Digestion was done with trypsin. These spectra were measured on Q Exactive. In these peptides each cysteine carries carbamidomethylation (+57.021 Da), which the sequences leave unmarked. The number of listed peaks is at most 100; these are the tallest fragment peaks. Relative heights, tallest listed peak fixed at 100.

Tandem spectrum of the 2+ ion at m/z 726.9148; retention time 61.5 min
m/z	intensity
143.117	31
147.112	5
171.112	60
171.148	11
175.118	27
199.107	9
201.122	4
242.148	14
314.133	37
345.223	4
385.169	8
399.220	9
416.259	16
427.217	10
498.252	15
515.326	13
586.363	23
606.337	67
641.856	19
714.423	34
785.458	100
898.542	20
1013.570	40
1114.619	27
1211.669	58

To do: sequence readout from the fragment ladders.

The precursor sits at m/z 726.9148 with charge 2+, so the neutral mass is 1451.815 Da.

y series (read from the C-terminus; start 19.018, water plus a proton):
y1 175.118: +156.100 = R
y3 345.223: +170.105 = a gap that could be A + V, or G + L/I
y4 416.259: +71.036 = A
y5 515.326: +99.067 = V
y6 586.363: +71.037 = A
y7 714.423: +128.060 = Q
y8 785.458: +71.035 = A
y9 898.542: +113.084 = L/I
y10 1013.570: +115.028 = D
y11 1114.619: +101.049 = T
y12 1211.669: +97.050 = P
Final y -> MH+: 241.15 = a gap that could be L/I + Q

b ladder, starting at 1.007 for a proton, read from the N-terminus:
b2 171.112: +170.105 = a gap that could be A + V, or G + L/I
b3 242.148: +71.036 = A

From these steps alone: <170.105>APTDLAQAVA<170.105>R. I and L are not distinguished.

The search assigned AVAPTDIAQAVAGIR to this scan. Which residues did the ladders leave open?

Gap 170.105 -> AV (170.106)
Gap 170.105 -> GI (170.106)
Total: 1451.810 Da calculated, 1451.815 Da from the precursor.

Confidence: very high
Marked peaks: 175.118 y(1), 345.223 y(3), 416.259 y(4), 515.326 y(5), 586.363 y(6), 714.423 y(7), 785.458 y(8), 898.542 y(9), 1013.570 y(10), 1114.619 y(11), 1211.669 y(12), 606.337 y(12) 2+, 641.856 y(13) 2+, 171.112 b(2), 242.148 b(3), 143.117 a(2), 199.107 int PT, 314.133 int PTD, 385.169 int APTD, 427.217 int PTDI, 498.252 int PTDIA